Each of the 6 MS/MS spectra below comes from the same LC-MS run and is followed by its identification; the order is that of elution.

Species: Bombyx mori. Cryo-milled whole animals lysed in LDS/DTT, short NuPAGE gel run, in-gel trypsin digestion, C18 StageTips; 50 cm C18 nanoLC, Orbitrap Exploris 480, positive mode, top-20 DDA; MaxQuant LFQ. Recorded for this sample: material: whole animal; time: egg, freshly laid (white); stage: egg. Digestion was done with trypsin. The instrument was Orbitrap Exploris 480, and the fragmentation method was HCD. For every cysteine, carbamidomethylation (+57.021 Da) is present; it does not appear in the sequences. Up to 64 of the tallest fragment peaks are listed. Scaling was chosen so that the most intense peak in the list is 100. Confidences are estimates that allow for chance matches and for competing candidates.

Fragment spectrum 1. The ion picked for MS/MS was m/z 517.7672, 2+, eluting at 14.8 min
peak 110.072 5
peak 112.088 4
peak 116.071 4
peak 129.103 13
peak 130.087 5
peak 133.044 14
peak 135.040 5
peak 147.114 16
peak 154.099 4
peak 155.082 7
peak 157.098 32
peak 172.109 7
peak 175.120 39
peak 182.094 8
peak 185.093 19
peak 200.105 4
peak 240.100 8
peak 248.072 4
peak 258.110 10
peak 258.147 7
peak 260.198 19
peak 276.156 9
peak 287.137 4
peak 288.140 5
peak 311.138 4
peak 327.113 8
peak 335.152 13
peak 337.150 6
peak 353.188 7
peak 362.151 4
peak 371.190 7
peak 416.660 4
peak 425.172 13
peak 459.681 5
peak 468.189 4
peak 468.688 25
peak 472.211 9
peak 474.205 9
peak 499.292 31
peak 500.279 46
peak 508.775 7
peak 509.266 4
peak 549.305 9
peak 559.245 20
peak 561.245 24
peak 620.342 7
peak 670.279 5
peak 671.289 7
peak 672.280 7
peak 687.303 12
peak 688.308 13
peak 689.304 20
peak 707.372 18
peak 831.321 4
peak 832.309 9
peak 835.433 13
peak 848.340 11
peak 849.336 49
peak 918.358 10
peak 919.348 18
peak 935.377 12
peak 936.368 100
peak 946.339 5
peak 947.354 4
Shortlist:
  QAQSATTTAR - 90%
Mods: none
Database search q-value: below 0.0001
Measured neutral mass: 1033.520 Da
Peak labels: 112.088 -> immonium R-NH3, 172.109 -> a2, 175.120 -> y1, 182.094 -> b2-H2O, 200.105 -> b2, 311.138 -> b3-NH3, 549.305 -> y5, 620.342 -> y6, 707.372 -> y7, 835.433 -> y8

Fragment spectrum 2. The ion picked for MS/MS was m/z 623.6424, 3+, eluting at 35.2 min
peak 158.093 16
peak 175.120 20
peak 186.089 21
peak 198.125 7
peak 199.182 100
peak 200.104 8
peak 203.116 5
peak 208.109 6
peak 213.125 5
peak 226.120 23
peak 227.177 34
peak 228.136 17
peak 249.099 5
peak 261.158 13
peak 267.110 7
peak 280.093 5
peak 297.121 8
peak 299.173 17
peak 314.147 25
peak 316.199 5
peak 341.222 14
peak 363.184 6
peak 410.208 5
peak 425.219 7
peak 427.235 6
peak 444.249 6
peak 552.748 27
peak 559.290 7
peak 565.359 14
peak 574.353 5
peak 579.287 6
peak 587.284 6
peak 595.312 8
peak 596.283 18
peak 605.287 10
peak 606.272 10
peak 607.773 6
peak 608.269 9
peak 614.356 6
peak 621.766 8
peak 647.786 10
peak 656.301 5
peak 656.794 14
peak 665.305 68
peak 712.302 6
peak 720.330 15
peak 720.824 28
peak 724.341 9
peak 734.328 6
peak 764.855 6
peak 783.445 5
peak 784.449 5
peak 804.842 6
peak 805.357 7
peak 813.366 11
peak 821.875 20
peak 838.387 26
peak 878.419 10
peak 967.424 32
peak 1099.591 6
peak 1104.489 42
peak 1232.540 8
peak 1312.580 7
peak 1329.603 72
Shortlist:
  ILNAQPQHENQGNSYR - 99%
Mods: none
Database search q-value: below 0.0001
Measured neutral mass: 1867.905 Da
Peak labels: 158.093 -> y1-NH3, 175.120 -> y1, 186.089 -> internal NA, 198.125 -> internal QP-CO, 199.182 -> a2, 200.104 -> internal AQ, 226.120 -> internal QP, 227.177 -> b2, 228.136 -> internal LN, 249.099 -> internal HE-H2O, 267.110 -> internal HE, 299.173 -> internal LNA, 314.147 -> internal NAQ, 341.222 -> b3, 425.219 -> y3, 427.235 -> internal LNAQ, 552.748 -> y9^2, 596.283 -> y5, 607.773 -> y10-H2O^2, 608.269 -> y10-NH3^2, 656.301 -> y11-H2O^2, 656.794 -> y11-NH3^2, 665.305 -> y11^2, 720.330 -> y12-H2O^2, 720.824 -> y12-NH3^2, 724.341 -> y6, 734.328 -> internal PQHENQ, 764.855 -> y13^2, 813.366 -> y14-NH3^2, 821.875 -> y14^2, 838.387 -> y7, 878.419 -> y15^2, 967.424 -> y8, 1104.489 -> y9, 1232.540 -> y10, 1312.580 -> y11-NH3, 1329.603 -> y11

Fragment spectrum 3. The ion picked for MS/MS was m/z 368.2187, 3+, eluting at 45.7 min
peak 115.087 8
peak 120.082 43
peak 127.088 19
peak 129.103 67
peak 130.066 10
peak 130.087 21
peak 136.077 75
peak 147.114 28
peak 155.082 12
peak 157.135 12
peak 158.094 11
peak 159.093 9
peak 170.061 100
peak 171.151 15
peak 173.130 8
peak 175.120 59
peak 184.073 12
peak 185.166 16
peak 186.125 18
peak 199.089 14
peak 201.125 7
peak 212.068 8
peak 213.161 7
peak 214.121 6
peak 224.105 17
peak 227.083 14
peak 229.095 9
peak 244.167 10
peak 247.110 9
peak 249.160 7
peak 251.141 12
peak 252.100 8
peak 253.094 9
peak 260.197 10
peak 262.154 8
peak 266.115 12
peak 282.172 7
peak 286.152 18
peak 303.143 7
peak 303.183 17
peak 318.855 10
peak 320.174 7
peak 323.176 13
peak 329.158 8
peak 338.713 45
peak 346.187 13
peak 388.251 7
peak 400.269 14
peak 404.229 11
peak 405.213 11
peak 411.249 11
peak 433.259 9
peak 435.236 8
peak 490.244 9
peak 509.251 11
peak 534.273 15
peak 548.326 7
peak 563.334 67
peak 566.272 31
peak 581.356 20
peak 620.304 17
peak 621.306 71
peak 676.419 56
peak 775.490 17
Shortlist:
  NNVVLYRPK - 99%
Mods: none
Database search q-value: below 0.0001
Measured neutral mass: 1101.634 Da
Peak labels: 129.103 -> y1-H2O, 130.087 -> y1-NH3, 136.077 -> immonium Y, 147.114 -> y1, 212.068 -> b2-NH3, 229.095 -> b2, 244.167 -> y2, 282.172 -> y4^2, 338.713 -> y5^2, 388.251 -> y6^2, 400.269 -> y3, 433.259 -> internal LYR, 563.334 -> y4, 676.419 -> y5, 775.490 -> y6

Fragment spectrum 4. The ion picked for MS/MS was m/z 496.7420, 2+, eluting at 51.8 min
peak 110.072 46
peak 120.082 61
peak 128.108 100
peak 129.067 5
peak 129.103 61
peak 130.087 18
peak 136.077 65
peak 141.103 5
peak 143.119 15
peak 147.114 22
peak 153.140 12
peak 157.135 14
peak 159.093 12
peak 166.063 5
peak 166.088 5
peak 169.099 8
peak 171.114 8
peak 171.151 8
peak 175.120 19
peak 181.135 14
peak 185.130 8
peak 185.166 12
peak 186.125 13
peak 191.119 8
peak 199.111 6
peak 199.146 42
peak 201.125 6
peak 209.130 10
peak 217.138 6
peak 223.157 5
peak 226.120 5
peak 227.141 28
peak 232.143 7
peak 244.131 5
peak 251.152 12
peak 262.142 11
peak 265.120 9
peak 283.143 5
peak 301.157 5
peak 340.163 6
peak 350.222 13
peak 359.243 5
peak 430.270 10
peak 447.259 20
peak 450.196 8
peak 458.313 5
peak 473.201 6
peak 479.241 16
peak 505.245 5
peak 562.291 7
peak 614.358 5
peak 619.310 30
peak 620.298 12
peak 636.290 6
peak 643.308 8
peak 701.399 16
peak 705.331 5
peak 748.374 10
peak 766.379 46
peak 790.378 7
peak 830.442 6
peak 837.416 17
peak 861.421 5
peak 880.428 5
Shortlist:
  GIWSTDADK - 90%
Mods: none
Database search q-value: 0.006
Measured neutral mass: 991.469 Da
Peak labels: 129.103 -> y1-H2O, 130.087 -> y1-NH3, 143.119 -> a2, 147.114 -> y1, 159.093 -> immonium W, 171.114 -> b2, 244.131 -> y2-H2O, 262.142 -> y2, 636.290 -> y6

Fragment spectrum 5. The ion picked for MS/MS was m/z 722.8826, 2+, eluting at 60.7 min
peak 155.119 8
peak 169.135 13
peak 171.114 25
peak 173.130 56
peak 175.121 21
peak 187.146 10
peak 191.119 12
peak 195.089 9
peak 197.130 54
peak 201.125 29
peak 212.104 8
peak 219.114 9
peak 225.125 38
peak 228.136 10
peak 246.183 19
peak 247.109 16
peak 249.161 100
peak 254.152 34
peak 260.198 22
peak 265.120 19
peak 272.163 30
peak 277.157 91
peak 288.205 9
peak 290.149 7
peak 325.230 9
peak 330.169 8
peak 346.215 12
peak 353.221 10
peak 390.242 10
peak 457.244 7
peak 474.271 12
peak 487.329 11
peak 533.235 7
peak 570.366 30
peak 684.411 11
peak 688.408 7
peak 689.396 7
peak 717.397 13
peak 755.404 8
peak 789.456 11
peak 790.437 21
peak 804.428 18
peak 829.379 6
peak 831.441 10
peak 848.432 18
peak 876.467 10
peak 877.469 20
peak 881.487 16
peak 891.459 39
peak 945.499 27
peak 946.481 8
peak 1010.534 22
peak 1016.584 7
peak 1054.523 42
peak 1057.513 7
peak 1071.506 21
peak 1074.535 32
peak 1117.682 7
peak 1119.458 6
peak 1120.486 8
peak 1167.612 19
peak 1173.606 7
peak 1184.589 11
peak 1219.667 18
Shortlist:
  GLTVENM(ox)NPNIVK - 99%
Mods: oxidation on M7
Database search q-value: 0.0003
Measured neutral mass: 1443.751 Da
Peak labels: 171.114 -> b2, 246.183 -> y2, 254.152 -> b3-H2O, 272.163 -> b3, 330.169 -> internal TVE, 353.221 -> b4-H2O, 570.366 -> y5, 684.411 -> y6, 831.441 -> y7, 881.487 -> y8-CH4SO, 945.499 -> y8, 1010.534 -> y9-CH4SO, 1057.513 -> y9-NH3, 1074.535 -> y9, 1173.606 -> y10

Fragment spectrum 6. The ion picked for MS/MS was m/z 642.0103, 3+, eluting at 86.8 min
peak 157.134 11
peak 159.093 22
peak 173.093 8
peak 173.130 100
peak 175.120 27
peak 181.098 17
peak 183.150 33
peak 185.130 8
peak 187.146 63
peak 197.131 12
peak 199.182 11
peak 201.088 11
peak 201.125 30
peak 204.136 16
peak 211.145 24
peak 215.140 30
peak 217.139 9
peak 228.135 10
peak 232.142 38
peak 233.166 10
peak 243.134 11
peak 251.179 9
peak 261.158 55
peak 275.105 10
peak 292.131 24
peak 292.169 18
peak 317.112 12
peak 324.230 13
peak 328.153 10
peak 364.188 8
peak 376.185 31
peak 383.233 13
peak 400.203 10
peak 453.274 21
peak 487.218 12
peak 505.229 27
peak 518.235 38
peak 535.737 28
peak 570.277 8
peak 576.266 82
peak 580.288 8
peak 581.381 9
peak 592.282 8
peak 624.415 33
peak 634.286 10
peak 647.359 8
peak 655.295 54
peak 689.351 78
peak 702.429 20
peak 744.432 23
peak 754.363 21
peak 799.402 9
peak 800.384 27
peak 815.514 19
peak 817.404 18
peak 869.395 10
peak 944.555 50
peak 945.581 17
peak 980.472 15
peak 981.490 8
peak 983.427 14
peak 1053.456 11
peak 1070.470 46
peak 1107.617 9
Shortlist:
  SIYKPILEYQLAEDGGK - 99%
Mods: none
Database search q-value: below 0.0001
Measured neutral mass: 1923.009 Da
Peak labels: 157.134 -> internal LA-CO, 173.093 -> internal AE-CO, 173.130 -> a2, 183.150 -> internal PI-CO, 185.130 -> internal LA, 201.088 -> internal AE, 201.125 -> b2, 204.136 -> y2, 211.145 -> internal PI, 215.140 -> internal LE-CO, 243.134 -> internal LE, 261.158 -> y3, 292.131 -> internal YQ, 292.169 -> internal YK, 324.230 -> internal PIL, 364.188 -> b3, 376.185 -> y4, 400.203 -> y8-H2O^2, 453.274 -> internal PILE, 487.218 -> y5-H2O, 505.229 -> y5, 576.266 -> y6, 689.351 -> y7, 702.429 -> b6, 799.402 -> y8-H2O, 800.384 -> y8-NH3, 815.514 -> b7, 817.404 -> y8, 944.555 -> b8, 980.472 -> y9, 1107.617 -> b9